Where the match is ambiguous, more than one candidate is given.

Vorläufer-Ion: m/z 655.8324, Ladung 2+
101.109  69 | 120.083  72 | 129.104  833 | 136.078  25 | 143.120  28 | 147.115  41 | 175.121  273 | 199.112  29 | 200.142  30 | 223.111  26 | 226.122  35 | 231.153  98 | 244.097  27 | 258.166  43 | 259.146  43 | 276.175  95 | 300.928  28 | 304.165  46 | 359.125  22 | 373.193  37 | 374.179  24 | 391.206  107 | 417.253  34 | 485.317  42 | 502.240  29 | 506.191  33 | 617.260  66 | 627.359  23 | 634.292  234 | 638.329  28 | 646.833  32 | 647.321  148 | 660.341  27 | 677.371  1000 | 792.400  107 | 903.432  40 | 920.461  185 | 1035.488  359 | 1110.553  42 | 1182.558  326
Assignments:
y1 175.121
y2 304.165
y3 417.253
y5 677.371
y6 792.400
y7 920.461
y8 1035.488
y9 1182.558
b2 276.175
b3 391.206
b5 634.292
y5-NH3 660.341
y7-NH3 903.432
b2-H2O 258.166
b2-NH3 259.146
b3-H2O 373.193
b3-NH3 374.179
b4-NH3 502.240
b5-NH3 617.260
a1 101.109
p-H2O++ 646.833
p-NH3++ 647.321
int. DQ 244.097
int. DQD 359.125
Imm-F 120.083
Imm-Y 136.078
Likeliest peptide: KFDQDPYLER 0.99
Modifications: none
Calculated mass: 1309.6303 Da
Mass error: +15.2 ppm
Backbone bonds with an ion: 8 of 9
Taxon: Carnobacterium divergens

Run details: Sample details: material: bacterial cells; medium: meat simulation medium; time: exponential growth phase. Digestion protease: trypsin. Fragmentation by HCD; spectra measured on Q Exactive HF-X.